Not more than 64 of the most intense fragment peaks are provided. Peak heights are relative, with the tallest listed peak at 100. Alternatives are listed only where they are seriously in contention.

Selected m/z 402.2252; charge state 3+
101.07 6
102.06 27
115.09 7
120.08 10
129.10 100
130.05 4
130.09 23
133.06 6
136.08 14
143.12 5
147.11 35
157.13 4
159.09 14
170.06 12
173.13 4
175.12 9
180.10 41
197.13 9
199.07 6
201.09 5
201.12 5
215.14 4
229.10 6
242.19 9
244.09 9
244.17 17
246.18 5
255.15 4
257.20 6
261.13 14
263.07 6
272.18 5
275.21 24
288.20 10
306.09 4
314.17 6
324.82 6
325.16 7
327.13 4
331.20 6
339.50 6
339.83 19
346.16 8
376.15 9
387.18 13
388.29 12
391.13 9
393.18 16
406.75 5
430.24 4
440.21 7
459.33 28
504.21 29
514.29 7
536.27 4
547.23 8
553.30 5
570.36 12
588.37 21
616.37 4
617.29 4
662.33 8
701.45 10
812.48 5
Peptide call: LM(+15.99)DQLEALKK
Confidence in the match: near certain
Could also be: none found
Mass error: +0.4 ppm; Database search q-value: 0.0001; Protein match: Vacuolar protein sorting-associated protein VTA1 homolog (VTA1, Q9NP79); Precursor neutral mass: 1203.654 Da
Peak assignments: 101.07 is Imm-Q; 102.06 is Imm-E; 129.10 is y1-18; 130.09 is y1-17; 147.11 is y1; 197.13 is b2-64; 257.20 is y2-18; 261.13 is b2; 275.21 is y2; 314.17 is int(LEA); 376.15 is b3; 388.29 is y3; 391.13 is int(M(+15.99)DQ); 406.75 is y7-17^2; 440.21 is b4-64; 459.33 is y4; 504.21 is b4; 553.30 is b5-64; 570.36 is y5-18; 588.37 is y5; 617.29 is b5; 701.45 is y6; 812.48 is y7-17

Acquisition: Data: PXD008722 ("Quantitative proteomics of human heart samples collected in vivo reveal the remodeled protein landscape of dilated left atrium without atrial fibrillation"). The sample is from Homo sapiens. Experimental condition: material: right atrium biopsy; clinical group: mitral valve regurgitation; fraction: 12. The protein sample was treated with trypsin for digestion. Peptides were fragmented with HCD and the spectra were recorded on Q Exactive.